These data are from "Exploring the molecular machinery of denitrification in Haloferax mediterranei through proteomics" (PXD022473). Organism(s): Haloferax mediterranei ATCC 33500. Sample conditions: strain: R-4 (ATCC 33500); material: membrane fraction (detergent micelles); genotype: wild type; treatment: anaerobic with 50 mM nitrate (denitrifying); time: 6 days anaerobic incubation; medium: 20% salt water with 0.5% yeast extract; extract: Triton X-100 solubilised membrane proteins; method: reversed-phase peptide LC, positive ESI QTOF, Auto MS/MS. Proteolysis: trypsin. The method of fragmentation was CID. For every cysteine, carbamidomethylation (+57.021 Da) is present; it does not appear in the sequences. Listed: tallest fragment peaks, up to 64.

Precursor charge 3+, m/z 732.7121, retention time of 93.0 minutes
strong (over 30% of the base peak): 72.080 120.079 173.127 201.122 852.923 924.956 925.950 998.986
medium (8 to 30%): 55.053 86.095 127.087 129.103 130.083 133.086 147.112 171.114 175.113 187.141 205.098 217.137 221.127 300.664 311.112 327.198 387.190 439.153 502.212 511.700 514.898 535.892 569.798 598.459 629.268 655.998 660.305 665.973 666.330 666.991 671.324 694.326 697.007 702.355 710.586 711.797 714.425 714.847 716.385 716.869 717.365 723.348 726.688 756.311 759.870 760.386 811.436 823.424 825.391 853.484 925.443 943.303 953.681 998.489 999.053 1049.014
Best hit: VTFGSWSPERPELIFGMDK
P(correct): 0.90
Mass error: +19.3 ppm
Matched intensity: 44%
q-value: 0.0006
Protein match: Dipeptidyl aminopeptidase/acylaminoacyl peptidase (dap2, I3R2R2)
Protein positions: 59-77
Observed mass: 2195.114 Da
Fragment annotation:
- y1, 147.112
- y7, 823.424
- y13++, 759.870
- y14++, 852.923
- y16++, 924.956
- y17++, 998.489
- y18++, 1049.014
- b2, 201.122
- y1-H2O, 129.103
- b6-H2O, 660.305
- a2, 173.127
- precursor-H2O+++, 726.688
- Imm-V, 72.080
- Imm-L/I, 86.095
- Imm-F, 120.079
- y17++ isotope, 998.986